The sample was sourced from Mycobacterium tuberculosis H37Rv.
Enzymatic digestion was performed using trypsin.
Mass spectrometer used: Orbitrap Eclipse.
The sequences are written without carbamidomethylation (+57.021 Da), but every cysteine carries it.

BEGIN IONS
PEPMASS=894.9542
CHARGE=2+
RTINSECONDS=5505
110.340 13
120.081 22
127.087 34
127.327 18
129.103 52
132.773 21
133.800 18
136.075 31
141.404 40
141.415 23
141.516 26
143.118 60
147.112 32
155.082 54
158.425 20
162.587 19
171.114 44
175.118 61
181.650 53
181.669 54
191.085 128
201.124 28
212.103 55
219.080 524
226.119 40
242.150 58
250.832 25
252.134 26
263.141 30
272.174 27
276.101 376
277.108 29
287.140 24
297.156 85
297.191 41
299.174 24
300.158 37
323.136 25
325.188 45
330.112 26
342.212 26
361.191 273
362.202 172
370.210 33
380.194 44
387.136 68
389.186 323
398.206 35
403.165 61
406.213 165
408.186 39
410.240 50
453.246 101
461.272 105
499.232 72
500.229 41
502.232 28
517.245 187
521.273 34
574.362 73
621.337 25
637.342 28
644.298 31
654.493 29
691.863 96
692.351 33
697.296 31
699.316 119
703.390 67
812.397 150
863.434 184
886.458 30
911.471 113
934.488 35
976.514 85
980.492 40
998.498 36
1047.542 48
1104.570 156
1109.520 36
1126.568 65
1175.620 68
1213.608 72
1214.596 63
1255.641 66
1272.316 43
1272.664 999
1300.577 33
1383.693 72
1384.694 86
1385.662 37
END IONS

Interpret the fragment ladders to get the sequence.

The neutral mass of the precursor (m/z 894.9542, 2+) is 1787.894 Da.

y-ion series, C-terminus onward, starting at 19.018 (water plus a proton):
y1 147.112: +128.094 = K
y3 362.202: +215.090 = a gap that could be N + T, or Q + S
y4 461.272: +99.070 = V
y5 574.362: +113.090 = L/I
y6 703.390: +129.028 = E
y7 863.434: +160.044 = C(+57.02)
y8 976.514: +113.080 = L/I
y9 1047.542: +71.028 = A
y10 1104.570: +57.028 = G
y11 1175.620: +71.050 = A
y12 1272.664: +97.044 = P
Subtract the last y ion from the whole peptide (MH+): 516.24 = an unread stretch

b series, read from the N-terminus, starting from a proton (1.007):
b2 219.080: +218.073 = a gap that could be A + M(+15.99), or M + S
b3 276.101: +57.021 = G
b4 389.186: +113.085 = L/I
b5 517.245: +128.059 = Q

What the steps support is [218.073]GLQPAGALCELV[215.090]K; they leave the rest open. Leu and Ile weigh the same, so both are written L.

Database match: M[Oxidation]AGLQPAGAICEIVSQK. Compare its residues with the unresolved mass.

M[Oxidation]A accounts for the 218.073 gap (calc. 218.073).
SQ accounts for the 215.090 gap (calc. 215.091).
The peptide's calculated mass is 1787.891 Da.

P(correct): 0.99
Identified fragments: y1 +K (147.112); y3 +SQ (362.202); y4 +V (461.272); y5 +I (574.362); y6 +E (703.390); y7 +C (863.434); y8 +I (976.514); y9 +A (1047.542); y10 +G (1104.570); y11 +A (1175.620); y12 +P (1272.664); b2 +M[Oxidation]A (219.080); b3 +G (276.101); b4 +L (389.186); b5 +Q (517.245); y1-H2O (129.103); y12-NH3 (1255.641); y13-NH3 (1383.693); y13-H2O++ (691.863); y13-NH3++ (692.351); b2-CH4SO (155.082); b3-CH4SO (212.103); b4-CH4SO (325.188); b5-CH4SO (453.246); b5-H2O (499.232); b7-CH4SO (621.337); a2 (191.085); a4 (361.191); internal-GL-CO (143.118); internal-GL (171.114); internal-QP (226.119); internal-LQ (242.150); internal-QPA (297.156); internal-GLQ (299.174); internal-AGLQ (370.210); internal-ICE (403.165); internal-LQPA (410.240); internal-CEIV (502.232); y13-NH3 13C (1384.694)